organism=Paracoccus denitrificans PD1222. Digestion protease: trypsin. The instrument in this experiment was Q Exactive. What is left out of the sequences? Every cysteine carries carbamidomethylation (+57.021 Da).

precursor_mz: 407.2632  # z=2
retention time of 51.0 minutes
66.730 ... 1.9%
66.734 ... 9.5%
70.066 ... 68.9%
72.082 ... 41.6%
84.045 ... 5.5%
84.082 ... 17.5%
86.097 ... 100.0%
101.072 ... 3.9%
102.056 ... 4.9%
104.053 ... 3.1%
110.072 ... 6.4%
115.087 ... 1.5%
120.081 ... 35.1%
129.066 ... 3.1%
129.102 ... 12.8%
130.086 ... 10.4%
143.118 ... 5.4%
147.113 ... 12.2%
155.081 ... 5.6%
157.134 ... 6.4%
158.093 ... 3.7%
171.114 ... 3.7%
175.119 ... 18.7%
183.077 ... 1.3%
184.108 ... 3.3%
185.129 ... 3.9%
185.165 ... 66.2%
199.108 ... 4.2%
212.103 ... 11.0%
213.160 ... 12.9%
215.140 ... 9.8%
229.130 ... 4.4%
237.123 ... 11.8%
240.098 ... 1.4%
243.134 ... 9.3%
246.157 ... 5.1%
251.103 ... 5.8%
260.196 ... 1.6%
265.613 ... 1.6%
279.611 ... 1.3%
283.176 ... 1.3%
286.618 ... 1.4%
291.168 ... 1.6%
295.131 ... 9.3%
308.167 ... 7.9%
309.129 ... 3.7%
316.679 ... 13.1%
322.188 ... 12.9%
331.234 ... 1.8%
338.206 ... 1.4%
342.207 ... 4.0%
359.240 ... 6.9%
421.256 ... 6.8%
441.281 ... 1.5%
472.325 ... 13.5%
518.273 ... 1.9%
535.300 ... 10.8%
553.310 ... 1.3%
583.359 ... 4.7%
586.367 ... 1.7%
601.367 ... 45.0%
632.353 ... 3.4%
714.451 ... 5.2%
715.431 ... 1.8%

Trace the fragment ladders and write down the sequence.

The precursor m/z of 407.2632 at charge 2+ translates to a neutral mass of 812.512 Da.

Beginning at water plus a proton (19.018), read the y ions from the C-terminus:
y1 175.119: +156.101 = R
y2 246.157: +71.038 = A
y3 359.240: +113.083 = L/I
y4 472.325: +113.085 = L/I
y5 601.367: +129.042 = E
y6 714.451: +113.084 = L/I
Step from the final y ion to the whole peptide (MH+): 99.07 = V

Beginning at a proton (1.007), read the b ions from the N-terminus:
b2 213.160: +212.153 = maybe L/I + V; order not shown
b3 342.207: +129.047 = E

Answer: the peptide is VIELIAR, with calculated mass 812.512 Da. The steps do not tell L from I, so the letters chosen there are not shown by the ladders.

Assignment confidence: 0.99
Peaks accounted for:
72.082: immonium V
84.045: immonium E-H2O
86.097: immonium L/I
102.056: immonium E
157.134: int IA-CO
158.093: y1-NH3
175.119: y1
185.129: int IA
185.165: a2
213.160: b2
215.140: int IE-CO
229.130: y2-NH3
243.134: int IE
246.157: y2
342.207: b3
359.240: y3
472.325: y4
583.359: y5-H2O
601.367: y5
714.451: y6